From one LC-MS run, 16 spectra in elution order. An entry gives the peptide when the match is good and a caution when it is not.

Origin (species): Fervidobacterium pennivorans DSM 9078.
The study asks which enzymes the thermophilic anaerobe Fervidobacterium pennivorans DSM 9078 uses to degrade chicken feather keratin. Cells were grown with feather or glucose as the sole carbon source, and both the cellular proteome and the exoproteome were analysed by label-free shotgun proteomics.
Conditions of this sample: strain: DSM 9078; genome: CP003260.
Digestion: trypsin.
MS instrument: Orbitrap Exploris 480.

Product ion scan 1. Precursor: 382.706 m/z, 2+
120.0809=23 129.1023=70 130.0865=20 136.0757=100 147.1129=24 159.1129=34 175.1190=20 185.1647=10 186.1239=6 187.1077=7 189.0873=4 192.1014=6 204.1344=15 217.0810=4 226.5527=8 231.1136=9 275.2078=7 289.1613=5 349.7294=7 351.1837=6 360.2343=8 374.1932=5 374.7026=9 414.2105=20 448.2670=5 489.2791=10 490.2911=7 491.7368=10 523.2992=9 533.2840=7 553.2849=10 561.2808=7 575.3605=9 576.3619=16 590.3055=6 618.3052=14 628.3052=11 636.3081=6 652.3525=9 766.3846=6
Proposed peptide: RAGEFGK, probability 90%
Formula: C33H53N11O10
Calculated mass: 763.3977 Da
Intensity explained: 39%
Cleavages seen: 3 of 6
Species: Fervidobacterium pennivorans
Measured neutral mass: 763.397 Da
Peak labels: 129.1023 (y1-H2O+), 147.1129 (y1+), 120.0809 (imm. F), 414.2105 (b4+), 130.0865 (y1-NH3+), 204.1344 (y2+), 618.3052 (b6+), 187.1077 (y2-NH3+), 561.2808 (b5+), 533.2840 (a5+), 590.3055 (a6+), 186.1239 (y2-H2O+), 374.1932 (parent-NH3++)

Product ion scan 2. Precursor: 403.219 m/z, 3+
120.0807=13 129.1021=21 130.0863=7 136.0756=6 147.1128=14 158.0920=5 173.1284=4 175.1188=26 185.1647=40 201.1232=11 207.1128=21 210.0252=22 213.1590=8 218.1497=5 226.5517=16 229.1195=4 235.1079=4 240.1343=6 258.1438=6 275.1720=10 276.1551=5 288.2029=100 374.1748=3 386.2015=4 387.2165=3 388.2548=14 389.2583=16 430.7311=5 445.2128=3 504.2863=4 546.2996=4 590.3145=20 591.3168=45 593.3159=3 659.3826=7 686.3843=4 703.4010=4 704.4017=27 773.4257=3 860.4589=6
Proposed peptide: SFISNGGIERK, probability 80% or SFISNGGIREK, probability 5%
Measured neutral mass: 1206.635 Da
Peak labels under the best match: 129.1021 (y1-H2O+), 207.1128 (a2+), 147.1128 (y1+), 120.0807 (imm. F), 130.0863 (y1-NH3+), 659.3826 (y6+), 860.4589 (y8+), 430.7311 (y8++), 235.1079 (b2+), 773.4257 (y7+), 387.2165 (y7++)

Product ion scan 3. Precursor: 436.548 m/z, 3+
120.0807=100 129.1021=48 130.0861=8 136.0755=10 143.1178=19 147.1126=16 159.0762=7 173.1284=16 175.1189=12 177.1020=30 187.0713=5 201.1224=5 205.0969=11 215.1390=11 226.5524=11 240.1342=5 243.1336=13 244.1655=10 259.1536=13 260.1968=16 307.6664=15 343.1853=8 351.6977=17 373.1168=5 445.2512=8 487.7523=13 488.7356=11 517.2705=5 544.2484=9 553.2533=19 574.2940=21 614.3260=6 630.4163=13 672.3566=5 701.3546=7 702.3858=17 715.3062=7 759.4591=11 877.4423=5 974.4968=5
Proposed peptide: FGEPC(cam)DVKDIK, probability 99%
Formula: C57H90N14O19S
Calculated mass: 1306.6227 Da
Intensity explained: 46%
Cleavages seen: 5 of 10
Species: Fervidobacterium pennivorans
Measured neutral mass: 1306.622 Da
Peak labels: 120.0807 (imm. F), 129.1021 (y1-H2O+), 177.1020 (a2+), 260.1968 (y2+), 147.1126 (y1+), 487.7523 (y8++), 205.0969 (b2+), 130.0861 (y1-NH3+), 715.3062 (internal PC(cam)DVKD), 373.1168 (internal PC(cam)D), 974.4968 (y8+), 877.4423 (y7+)

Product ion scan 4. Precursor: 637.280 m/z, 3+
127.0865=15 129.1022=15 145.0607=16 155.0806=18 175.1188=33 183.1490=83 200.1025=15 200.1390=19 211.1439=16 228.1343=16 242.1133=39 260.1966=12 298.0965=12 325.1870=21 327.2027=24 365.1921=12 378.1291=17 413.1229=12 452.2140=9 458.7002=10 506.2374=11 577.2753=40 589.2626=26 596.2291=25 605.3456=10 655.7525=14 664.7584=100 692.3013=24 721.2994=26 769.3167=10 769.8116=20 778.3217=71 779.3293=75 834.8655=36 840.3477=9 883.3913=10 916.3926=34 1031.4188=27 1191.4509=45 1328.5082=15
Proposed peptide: SGPINIHC(cam)DHSDAMAER, probability 99%
Formula: C76H120N26O28S2
Calculated mass: 1908.8207 Da
Intensity explained: 90%
Cleavages seen: 13 of 16
Species: Fervidobacterium pennivorans
Measured neutral mass: 1908.818 Da
Peak labels: 664.7584 (y11++), 183.1490 (internal PI-CO), 779.3293 (y7+), 778.3217 (y13++), 1191.4509 (y10+), 577.2753 (y5+), 242.1133 (b3+), 834.8655 (y14++), 916.3926 (y8+), 175.1188 (y1+), 1031.4188 (y9+), 721.2994 (y12++), 589.2626 (y15+++), 596.2291 (y10++), 692.3013 (y6+), 325.1870 (internal PIN), 769.8116 (y13-NH3++), 200.1390 (internal IN-CO), 155.0806 (internal GP), 211.1439 (internal PI), 228.1343 (internal IN), 145.0607 (b2+), 1328.5082 (y11+), 127.0865 (internal GP-CO), 655.7525 (y11-H2O++), 298.0965 (internal HC(cam)), 365.1921 (internal NIH), 413.1229 (internal HC(cam)D), 506.2374 (y4+), 883.3913 (y15++), 769.3167 (y13-H2O++), 458.7002 (y8++), 452.2140 (b5-NH3+)

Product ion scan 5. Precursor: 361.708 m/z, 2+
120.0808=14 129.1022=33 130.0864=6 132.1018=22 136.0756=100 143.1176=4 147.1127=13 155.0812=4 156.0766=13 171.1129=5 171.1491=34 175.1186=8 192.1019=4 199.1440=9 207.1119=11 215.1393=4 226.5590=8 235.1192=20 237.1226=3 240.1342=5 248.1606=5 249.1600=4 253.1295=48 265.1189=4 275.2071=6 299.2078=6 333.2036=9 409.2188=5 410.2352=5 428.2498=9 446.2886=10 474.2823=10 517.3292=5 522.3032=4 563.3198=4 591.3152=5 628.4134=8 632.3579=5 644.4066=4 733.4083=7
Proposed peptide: no confident match
Measured neutral mass: 721.401 Da

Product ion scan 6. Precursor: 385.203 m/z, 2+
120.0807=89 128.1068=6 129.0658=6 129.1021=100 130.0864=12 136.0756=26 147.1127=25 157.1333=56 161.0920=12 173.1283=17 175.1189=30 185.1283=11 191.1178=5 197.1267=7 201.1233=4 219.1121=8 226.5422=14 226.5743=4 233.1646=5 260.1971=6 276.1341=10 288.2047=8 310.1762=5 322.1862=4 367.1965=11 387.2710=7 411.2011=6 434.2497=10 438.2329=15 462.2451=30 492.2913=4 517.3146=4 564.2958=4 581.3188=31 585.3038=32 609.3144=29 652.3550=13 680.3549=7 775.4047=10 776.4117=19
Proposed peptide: RGTFFAA, probability 45%
Measured neutral mass: 768.391 Da
Peak labels: 120.0807 (imm. F), 581.3188 (a5+), 462.2451 (b4+), 609.3144 (b5+), 652.3550 (a6+), 161.0920 (y2+), 434.2497 (a4+), 680.3549 (b6+)

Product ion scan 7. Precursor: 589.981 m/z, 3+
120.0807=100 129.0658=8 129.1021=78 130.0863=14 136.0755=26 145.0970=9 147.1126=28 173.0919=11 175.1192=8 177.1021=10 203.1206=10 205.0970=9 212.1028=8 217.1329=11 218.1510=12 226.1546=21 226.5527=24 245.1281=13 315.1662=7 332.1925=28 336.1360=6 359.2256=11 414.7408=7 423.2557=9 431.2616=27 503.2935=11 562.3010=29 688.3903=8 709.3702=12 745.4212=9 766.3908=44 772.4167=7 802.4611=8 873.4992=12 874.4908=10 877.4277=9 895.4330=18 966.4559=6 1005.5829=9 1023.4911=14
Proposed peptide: KPKPFFGAQ(deam)GFMVNAK, probability 99%
Formula: C84H126N20O20S
Calculated mass: 1766.9178 Da
Intensity explained: 73%
Cleavages seen: 11 of 15
Species: Fervidobacterium pennivorans
Measured neutral mass: 1766.921 Da
Peak labels: 120.0807 (imm. F), 129.1021 (y1-H2O+), 766.3908 (y7+), 562.3010 (y5+), 332.1925 (y3+), 147.1126 (y1+), 431.2616 (y4+), 226.1546 (b2+), 895.4330 (y8+), 1023.4911 (y10+), 130.0863 (y1-NH3+), 245.1281 (internal PF), 218.1510 (y2+), 709.3702 (y6+), 873.4992 (b8+), 217.1329 (internal PF-CO), 177.1021 (internal FG-CO), 205.0970 (internal FG), 129.0658 (internal GA), 802.4611 (b7+), 315.1662 (y3-NH3+), 336.1360 (internal GFM)

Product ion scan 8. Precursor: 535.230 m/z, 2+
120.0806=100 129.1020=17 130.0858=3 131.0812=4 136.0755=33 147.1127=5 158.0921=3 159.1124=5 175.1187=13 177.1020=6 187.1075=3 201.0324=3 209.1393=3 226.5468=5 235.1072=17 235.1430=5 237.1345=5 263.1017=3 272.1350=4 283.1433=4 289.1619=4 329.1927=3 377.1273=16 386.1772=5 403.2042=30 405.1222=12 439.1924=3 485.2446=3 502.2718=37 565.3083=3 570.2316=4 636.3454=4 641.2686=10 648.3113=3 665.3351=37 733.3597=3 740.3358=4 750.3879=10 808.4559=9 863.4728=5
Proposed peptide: C(pyrocam)GGFYVNNR, probability 75%
Measured neutral mass: 1068.445 Da
Peak labels: 120.0806 (imm. F), 665.3351 (y5+), 502.2718 (y4+), 136.0755 (imm. Y), 403.2042 (y3+), 377.1273 (a4+), 175.1187 (y1+), 405.1222 (b4+), 386.1772 (y3-NH3+), 289.1619 (y2+), 272.1350 (y2-NH3+), 648.3113 (y5-NH3+), 201.0324 (b2+), 485.2446 (y4-NH3+), 158.0921 (y1-NH3+)

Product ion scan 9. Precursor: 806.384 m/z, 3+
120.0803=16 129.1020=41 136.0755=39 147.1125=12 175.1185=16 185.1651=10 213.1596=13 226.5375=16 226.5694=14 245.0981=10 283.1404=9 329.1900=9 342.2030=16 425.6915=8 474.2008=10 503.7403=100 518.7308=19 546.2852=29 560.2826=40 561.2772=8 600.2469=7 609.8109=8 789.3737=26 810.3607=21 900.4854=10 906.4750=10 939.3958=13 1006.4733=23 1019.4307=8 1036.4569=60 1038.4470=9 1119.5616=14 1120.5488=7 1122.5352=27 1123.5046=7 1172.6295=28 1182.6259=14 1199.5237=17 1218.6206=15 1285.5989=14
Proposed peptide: GVLHFEHADIVYPEGYEENAK, probability 90%
Formula: C110H157N27O35
Calculated mass: 2416.1335 Da
Intensity explained: 61%
Cleavages seen: 7 of 20
Species: Fervidobacterium pennivorans
Measured neutral mass: 2416.130 Da
Peak labels: 503.7403 (b9++), 1036.4569 (y9+), 129.1020 (a2+), 560.2826 (b10++), 136.0755 (imm. Y), 1006.4733 (b9+), 810.3607 (y7+), 518.7308 (y9++), 1199.5237 (y10+), 120.0803 (imm. F), 1218.6206 (b11+), 1119.5616 (b10+), 939.3958 (y8+), 213.1596 (internal VL), 147.1125 (y1+), 185.1651 (internal VL-CO), 1019.4307 (y9-NH3+), 609.8109 (b11++)

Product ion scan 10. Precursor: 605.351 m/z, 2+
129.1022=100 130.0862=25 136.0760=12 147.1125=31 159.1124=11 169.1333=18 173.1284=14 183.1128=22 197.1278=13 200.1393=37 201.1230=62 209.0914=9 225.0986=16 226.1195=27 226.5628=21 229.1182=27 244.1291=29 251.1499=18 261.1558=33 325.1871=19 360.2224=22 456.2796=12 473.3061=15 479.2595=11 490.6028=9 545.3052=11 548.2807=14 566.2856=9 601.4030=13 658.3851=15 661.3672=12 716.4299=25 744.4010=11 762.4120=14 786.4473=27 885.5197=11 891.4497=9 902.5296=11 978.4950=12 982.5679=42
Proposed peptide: NLPVQIAAEVR, probability 99%
Formula: C53H92N16O16
Calculated mass: 1208.6877 Da
Intensity explained: 19%
Cleavages seen: 5 of 10
Species: Fervidobacterium pennivorans
Measured neutral mass: 1208.687 Da
Peak labels: 982.5679 (y9+), 200.1393 (a2+), 786.4473 (y7+), 325.1871 (b3+), 658.3851 (y6+), 885.5197 (y8+), 545.3052 (y5+)

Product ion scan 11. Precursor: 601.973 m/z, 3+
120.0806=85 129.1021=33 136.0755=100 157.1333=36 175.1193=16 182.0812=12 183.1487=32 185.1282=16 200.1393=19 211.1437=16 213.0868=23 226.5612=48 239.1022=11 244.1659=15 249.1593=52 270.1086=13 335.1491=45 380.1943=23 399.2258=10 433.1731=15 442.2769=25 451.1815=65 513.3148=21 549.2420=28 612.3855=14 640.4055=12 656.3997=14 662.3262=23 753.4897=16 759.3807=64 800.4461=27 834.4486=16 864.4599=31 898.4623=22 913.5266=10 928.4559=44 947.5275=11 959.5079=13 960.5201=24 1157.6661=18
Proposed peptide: NLKELNADFPIVDC(cam)R, probability 90%
Formula: C78H126N22O25S
Calculated mass: 1802.8985 Da
Intensity explained: 29%
Cleavages seen: 6 of 14
Species: Fervidobacterium pennivorans
Measured neutral mass: 1802.897 Da
Peak labels: 120.0806 (imm. F), 759.3807 (y6+), 335.1491 (y2+), 549.2420 (y4+), 662.3262 (y5+), 380.1943 (y6++), 898.4623 (b8+), 200.1393 (a2+), 175.1193 (y1+)

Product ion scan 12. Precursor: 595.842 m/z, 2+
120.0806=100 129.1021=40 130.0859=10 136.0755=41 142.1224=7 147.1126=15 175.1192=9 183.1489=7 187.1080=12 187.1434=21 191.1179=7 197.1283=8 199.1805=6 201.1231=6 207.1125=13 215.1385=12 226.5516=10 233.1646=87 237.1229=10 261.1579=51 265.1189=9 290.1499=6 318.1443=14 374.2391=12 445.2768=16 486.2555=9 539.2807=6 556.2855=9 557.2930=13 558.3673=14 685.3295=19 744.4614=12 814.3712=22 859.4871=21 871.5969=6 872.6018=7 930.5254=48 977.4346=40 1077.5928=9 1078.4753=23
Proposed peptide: LFADSVLAINK, probability 99%
Formula: C55H91N13O16
Calculated mass: 1189.6707 Da
Intensity explained: 55%
Cleavages seen: 8 of 10
Species: Fervidobacterium pennivorans
Measured neutral mass: 1189.669 Da
Peak labels: 120.0806 (imm. F), 233.1646 (a2+), 261.1579 (b2+), 930.5254 (b9+), 129.1021 (y1-H2O+), 859.4871 (y8+), 445.2768 (y4+), 147.1126 (y1+), 187.1080 (internal SV), 374.2391 (y3+), 744.4614 (y7+), 130.0859 (y1-NH3+), 1077.5928 (y10+)

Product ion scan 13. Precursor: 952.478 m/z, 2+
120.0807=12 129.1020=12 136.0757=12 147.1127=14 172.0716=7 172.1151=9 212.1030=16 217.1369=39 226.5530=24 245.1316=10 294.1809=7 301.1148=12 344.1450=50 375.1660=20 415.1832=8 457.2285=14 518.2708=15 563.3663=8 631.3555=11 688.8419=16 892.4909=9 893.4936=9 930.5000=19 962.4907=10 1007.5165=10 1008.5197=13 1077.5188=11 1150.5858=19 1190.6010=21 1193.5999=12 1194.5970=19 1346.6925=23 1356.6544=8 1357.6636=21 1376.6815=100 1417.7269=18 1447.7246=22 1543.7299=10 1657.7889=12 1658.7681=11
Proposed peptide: DDLLAPEGYGEIIGASQR, probability 90%
Formula: C82H130N22O30
Calculated mass: 1902.9323 Da
Intensity explained: 40%
Cleavages seen: 7 of 17
Species: Fervidobacterium pennivorans
Measured neutral mass: 1902.941 Da
Peak labels: 1376.6815 (y13+), 344.1450 (b3+), 1447.7246 (y14+), 930.5000 (y9+), 1150.5858 (y11+), 688.8419 (y13++), 518.2708 (y5+), 457.2285 (b4+), 136.0757 (imm. Y), 631.3555 (y6+)

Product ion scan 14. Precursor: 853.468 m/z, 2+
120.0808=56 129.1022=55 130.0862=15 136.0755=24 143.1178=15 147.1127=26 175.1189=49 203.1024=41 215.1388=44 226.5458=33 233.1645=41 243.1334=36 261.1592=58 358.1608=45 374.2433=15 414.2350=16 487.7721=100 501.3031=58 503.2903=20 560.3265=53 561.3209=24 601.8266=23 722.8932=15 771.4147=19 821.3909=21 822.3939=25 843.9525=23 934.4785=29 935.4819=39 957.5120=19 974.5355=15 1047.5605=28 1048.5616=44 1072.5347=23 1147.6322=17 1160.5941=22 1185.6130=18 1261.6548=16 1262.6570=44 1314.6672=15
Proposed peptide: FLLELDSVLDTQRR selected as M+1, probability 90%
Formula: C75H125N21O24
Calculated mass: 1703.9206 Da
Intensity explained: 52%
Cleavages seen: 6 of 13
Species: Fervidobacterium pennivorans
Measured neutral mass: 1704.921 Da (M+1 peak)
Peak labels: 487.7721 (y8++), 261.1592 (b2+), 120.0808 (imm. F), 560.3265 (y4+), 175.1189 (y1+), 358.1608 (internal ELD), 215.1388 (internal LE-CO), 233.1645 (a2+), 243.1334 (internal LE), 601.8266 (y10++), 1072.5347 (y9-NH3+), 503.2903 (b4+), 957.5120 (y8-NH3+), 771.4147 (y6-NH3+), 1185.6130 (y10-NH3+), 974.5355 (y8+), 1314.6672 (y11-NH3+), 722.8932 (y12++), 374.2433 (b3+)

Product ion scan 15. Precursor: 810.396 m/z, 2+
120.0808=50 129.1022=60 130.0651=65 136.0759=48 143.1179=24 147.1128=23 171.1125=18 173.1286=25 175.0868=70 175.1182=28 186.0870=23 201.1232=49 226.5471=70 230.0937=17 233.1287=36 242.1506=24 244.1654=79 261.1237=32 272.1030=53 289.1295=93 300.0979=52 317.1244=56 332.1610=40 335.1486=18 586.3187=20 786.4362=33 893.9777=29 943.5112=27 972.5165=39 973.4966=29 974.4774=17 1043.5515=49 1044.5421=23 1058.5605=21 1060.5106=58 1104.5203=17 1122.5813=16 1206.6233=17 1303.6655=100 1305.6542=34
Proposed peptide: NW(ox)PYAWSLLNDPK, probability 75%
Measured neutral mass: 1618.777 Da
Peak labels: 1303.6655 (y11+), 289.1295 (a2+), 244.1654 (y2+), 129.1022 (y1-H2O+), 317.1244 (b2+), 300.0979 (b2-NH3+), 1043.5515 (y9+), 136.0759 (imm. Y), 332.1610 (internal PYA), 972.5165 (y8+), 786.4362 (y7+), 147.1128 (y1+), 586.3187 (y5+), 1206.6233 (y10+)

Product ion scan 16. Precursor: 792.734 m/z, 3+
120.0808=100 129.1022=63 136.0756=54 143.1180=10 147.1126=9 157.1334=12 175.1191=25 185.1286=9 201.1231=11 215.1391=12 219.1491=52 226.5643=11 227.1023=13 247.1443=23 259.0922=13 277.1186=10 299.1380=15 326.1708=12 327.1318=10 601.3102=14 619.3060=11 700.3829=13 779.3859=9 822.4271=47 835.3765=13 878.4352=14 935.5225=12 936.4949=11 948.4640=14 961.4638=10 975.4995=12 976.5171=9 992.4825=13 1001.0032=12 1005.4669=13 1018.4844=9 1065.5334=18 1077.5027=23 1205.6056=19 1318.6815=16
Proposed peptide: VFEEIDPEVLKELTDEVSER, probability 99%
Formula: C104H166N24O39
Calculated mass: 2375.1744 Da
Intensity explained: 61%
Cleavages seen: 11 of 19
Species: Fervidobacterium pennivorans
Measured neutral mass: 2375.180 Da
Peak labels: 120.0808 (imm. F), 219.1491 (a2+), 822.4271 (y14++), 175.1191 (y1+), 1077.5027 (y9+), 247.1443 (b2+), 1205.6056 (y10+), 1065.5334 (y18++), 1318.6815 (y11+), 948.4640 (y8+), 700.3829 (y12-H2O++), 227.1023 (internal PE), 992.4825 (y17-NH3++), 259.0922 (internal EE), 835.3765 (y7+), 215.1391 (internal LT), 326.1708 (internal IDP), 1001.0032 (y17++), 936.4949 (y16++), 619.3060 (y5+), 277.1186 (internal FE)